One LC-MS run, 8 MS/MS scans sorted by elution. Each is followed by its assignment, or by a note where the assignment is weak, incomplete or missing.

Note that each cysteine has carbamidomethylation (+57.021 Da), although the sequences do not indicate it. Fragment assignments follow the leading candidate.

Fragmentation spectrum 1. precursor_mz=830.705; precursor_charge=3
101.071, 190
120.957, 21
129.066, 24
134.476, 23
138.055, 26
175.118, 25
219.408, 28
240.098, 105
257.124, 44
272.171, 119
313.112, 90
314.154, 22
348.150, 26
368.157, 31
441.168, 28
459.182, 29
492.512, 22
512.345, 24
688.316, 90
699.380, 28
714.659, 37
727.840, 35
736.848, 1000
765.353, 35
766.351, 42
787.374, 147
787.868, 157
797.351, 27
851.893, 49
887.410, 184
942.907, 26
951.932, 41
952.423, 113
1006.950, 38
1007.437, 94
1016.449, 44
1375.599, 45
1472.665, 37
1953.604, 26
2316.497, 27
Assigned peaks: 175.118 [y1]; 272.171 [y2]; 699.380 [y8]; 688.316 [y15^2]; 736.848 [y16^2]; 787.374 [y17^2]; 851.893 [y18^2]; 887.410 [y19^2]; 951.932 [y20^2]; 459.182 [b4]; 727.840 [y16-H2O^2]; 1006.950 [y21-H2O^2]; 1007.437 [y21-NH3^2]; 313.112 [b3-H2O]; 441.168 [b4-H2O]; 129.066 [int(GA)]; 257.124 [int(QQ)]; 101.071 [imm Q]
Top hit: DSQQQEAETPPTSSSGCGGGAGKPR via the M+1 peak
Estimated confidence: very likely, 85%
Other possibilities: none of these - long shot, 15%

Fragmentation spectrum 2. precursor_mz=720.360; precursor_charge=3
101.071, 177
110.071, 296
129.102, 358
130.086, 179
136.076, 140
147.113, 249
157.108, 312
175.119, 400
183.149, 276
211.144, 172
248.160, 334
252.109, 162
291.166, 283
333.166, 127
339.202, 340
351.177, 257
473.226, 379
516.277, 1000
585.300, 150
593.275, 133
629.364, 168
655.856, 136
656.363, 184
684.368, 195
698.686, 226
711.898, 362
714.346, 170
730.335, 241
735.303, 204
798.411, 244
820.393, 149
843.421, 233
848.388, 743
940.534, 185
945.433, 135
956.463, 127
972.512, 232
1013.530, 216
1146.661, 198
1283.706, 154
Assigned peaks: 147.113 [y1]; 291.166 [y3]; 516.277 [y5]; 629.364 [y6]; 972.512 [y9]; 655.856 [y12^2]; 252.109 [b2]; 351.177 [b3]; 735.303 [b7]; 848.388 [b8]; 945.433 [b9]; 473.226 [b9^2]; 129.102 [y1-H2O]; 130.086 [y1-NH3]; 333.166 [b3-H2O]; 820.393 [a8]; 183.149 [int(LP-CO)]; 211.144 [int(LP)]; 339.202 [int(PLQ)]; 101.071 [imm Q]; 110.071 [imm H]; 656.363 [y12^2 M+1]
Top hit: HNVPDDGLPLQSQQLPQSGK via the M+1 peak
Estimated confidence: likely, 70%
Other possibilities: HNVPDDGLPLQ[Deamidated]SQQLPQSGK - long shot, 20%

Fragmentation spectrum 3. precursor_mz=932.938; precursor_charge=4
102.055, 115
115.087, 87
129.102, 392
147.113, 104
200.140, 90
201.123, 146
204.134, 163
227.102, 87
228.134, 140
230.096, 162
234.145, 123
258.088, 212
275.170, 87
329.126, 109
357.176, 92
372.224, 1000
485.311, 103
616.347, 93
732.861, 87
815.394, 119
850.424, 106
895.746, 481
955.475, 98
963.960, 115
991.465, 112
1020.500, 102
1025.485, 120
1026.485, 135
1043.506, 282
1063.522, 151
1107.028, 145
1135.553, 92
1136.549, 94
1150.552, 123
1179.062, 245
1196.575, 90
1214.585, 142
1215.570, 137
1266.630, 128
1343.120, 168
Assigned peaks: 147.113 [y1]; 234.145 [y2]; 991.465 [y9]; 1266.630 [y11]; 955.475 [y17^2]; 1063.522 [y19^2]; 1107.028 [y20^2]; 1150.552 [y21^2]; 1179.062 [y22^2]; 1214.585 [y23^2]; 1343.120 [y25^2]; 895.746 [y25^3]; 1043.506 [b9]; 129.102 [y1-H2O]; 1025.485 [b9-H2O]; 1026.485 [b9-NH3]; 102.055 [a1]; 201.123 [a2]; 200.140 [int(LN-CO)]; 227.102 [int(EP)]; 228.134 [int(LN)]; 329.126 [int(PCA)]; 357.176 [int(VEQ)]
Top hit: EVKVEQNSEPCAGSSSESDLQTVFKNESLNAESK via the M+1 peak
Estimated confidence: very likely, 90%

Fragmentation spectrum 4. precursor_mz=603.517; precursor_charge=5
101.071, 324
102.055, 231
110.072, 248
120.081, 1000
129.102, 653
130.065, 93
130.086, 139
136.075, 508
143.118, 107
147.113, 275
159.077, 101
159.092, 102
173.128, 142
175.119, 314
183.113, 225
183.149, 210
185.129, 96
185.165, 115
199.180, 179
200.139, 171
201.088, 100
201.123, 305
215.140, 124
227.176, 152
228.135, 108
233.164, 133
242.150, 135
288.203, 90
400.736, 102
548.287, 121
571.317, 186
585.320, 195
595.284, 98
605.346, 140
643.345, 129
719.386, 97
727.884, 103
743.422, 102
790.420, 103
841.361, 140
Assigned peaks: 147.113 [y1]; 727.884 [y13^2]; 129.102 [y1-H2O]; 130.086 [y1-NH3]; 200.139 [y2-H2O]; 719.386 [y13-NH3^2]; 841.361 [b7-H2O]; 102.055 [a1]; 201.123 [a2]; 101.071 [imm Q]; 110.072 [imm H]; 120.081 [imm F]
Top hit: EVQMHSFPLQFTLHCALLANKTDLAK via the M+1 peak
Estimated confidence: toss-up, 60%
Other possibilities: none of these - toss-up, 40%

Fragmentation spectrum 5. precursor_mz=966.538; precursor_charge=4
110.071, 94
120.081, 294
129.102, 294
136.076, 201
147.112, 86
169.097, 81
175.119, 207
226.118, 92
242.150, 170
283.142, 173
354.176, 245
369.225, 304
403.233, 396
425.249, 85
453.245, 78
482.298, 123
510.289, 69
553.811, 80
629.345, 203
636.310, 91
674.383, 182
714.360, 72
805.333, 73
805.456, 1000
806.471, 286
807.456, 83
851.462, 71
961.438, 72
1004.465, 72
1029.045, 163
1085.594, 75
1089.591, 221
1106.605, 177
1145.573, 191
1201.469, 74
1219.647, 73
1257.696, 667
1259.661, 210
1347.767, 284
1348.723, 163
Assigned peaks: 175.119 [y1]; 369.225 [y3]; 805.456 [y7]; 403.233 [y7^2]; 1089.591 [y11]; 1257.696 [y13]; 629.345 [y13^2]; 1106.605 [b12]; 553.811 [b12^2]; 1347.767 [b14]; 674.383 [b14^2]; 169.097 [int(PA)]; 226.118 [int(QP)]; 242.150 [int(LQ)]; 283.142 [int(QPG)]; 354.176 [int(QPGA)]; 453.245 [int(PAGGGL)]; 510.289 [int(PLLGE)]
Top hit: KPGILGDSPLGALQPGAQPANPLLGELPAGGGLPPELPPR via the M+1 peak
Estimated confidence: toss-up, 45%
Other possibilities: KPGILGDSPLGALQPGAQ[Deamidated]PANPLLGELPAGGGLPPELPPR - long shot, 10%; none of these - toss-up, 45%

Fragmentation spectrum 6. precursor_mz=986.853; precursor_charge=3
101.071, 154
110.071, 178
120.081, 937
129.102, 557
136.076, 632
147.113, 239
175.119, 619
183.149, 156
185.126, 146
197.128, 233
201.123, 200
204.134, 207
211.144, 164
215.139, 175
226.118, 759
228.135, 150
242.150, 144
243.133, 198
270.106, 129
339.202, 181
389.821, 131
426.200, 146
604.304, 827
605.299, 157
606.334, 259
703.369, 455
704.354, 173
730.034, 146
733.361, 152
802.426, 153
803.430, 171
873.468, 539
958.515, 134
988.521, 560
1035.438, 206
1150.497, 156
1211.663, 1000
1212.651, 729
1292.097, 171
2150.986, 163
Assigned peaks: 147.113 [y1]; 204.134 [y2]; 604.304 [y7]; 703.369 [y8]; 802.426 [y9]; 873.468 [y10]; 1211.663 [y13]; 606.334 [y13^2]; 242.150 [b2]; 733.361 [b7]; 129.102 [y1-H2O]; 339.202 [int(LPQ)]; 101.071 [imm Q]; 120.081 [imm F]; 803.430 [y9 M+1]
Top hit: LQDAFSALGQSCLLELPQIAVVGGQSAGK via the M+1 peak
Estimated confidence: very likely, 90%

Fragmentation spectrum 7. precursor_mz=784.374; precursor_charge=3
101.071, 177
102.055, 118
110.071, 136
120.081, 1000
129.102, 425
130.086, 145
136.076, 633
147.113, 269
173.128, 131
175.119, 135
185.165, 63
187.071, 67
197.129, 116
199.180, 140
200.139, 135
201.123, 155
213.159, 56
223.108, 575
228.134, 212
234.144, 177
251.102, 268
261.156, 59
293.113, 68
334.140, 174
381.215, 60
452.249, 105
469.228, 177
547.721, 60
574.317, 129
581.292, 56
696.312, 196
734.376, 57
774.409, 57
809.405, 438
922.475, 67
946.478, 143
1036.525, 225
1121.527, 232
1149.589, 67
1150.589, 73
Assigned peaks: 147.113 [y1]; 234.144 [y2]; 381.215 [y3]; 452.249 [y4]; 581.292 [y5]; 696.312 [y6]; 809.405 [y7]; 922.475 [y8]; 1036.525 [y9]; 251.102 [b2]; 129.102 [y1-H2O]; 130.086 [y1-NH3]; 223.108 [a2]; 173.128 [int(VT-CO)]; 200.139 [int(IN-CO)]; 201.123 [int(VT)]; 228.134 [int(IN)]; 293.113 [int(YE)]; 102.055 [imm E]; 120.081 [imm F]; 136.076 [imm Y]
Top hit: SYYEANDVTSAINIIDEAFSK via the M+1 peak
Estimated confidence: toss-up, 55%
Other possibilities: SYYEAN[Deamidated]DVTSAINIIDEAFSK - long shot, 30%; none of these - long shot, 15%

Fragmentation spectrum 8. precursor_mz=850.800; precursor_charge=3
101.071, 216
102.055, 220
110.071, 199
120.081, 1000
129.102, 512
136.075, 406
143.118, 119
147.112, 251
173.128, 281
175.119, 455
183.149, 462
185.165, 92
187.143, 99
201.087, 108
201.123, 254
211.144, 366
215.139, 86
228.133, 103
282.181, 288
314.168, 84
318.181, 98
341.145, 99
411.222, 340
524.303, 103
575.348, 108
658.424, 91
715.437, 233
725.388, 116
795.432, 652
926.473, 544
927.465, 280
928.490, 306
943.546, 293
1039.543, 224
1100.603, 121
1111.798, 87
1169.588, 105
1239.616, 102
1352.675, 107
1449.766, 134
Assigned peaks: 175.119 [y1]; 575.348 [y5]; 795.432 [y7]; 926.473 [y8]; 1039.543 [y9]; 1239.616 [y11]; 1449.766 [y13]; 725.388 [y13^2]; 1100.603 [b10]; 101.071 [a1]; 173.128 [int(TV-CO)]; 183.149 [int(PL-CO)]; 201.087 [int(AE)]; 201.123 [int(TV)]; 211.144 [int(PL)]; 282.181 [int(PLA)]; 314.168 [int(LAE)]; 318.181 [int(IGF)]; 411.222 [int(PLAE)]; 524.303 [int(PLAEI)]; 102.055 [imm E]; 120.081 [imm F]; 136.075 [imm Y]
Top hit: QDNKVVIGFVPLAEIMGYSTVLR via the M+1 peak
Estimated confidence: very likely, 90%

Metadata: Sample species: Homo sapiens. Sample conditions: strain: primary erythroid progenitor (CFU-E) cells; material: whole cell lysate; clinical group: healthy donor; treatment: unstimulated, growth factor deprived; method: label-free LC-MS/MS, Q Exactive. enzyme=trypsin. Acquired with HCD fragmentation.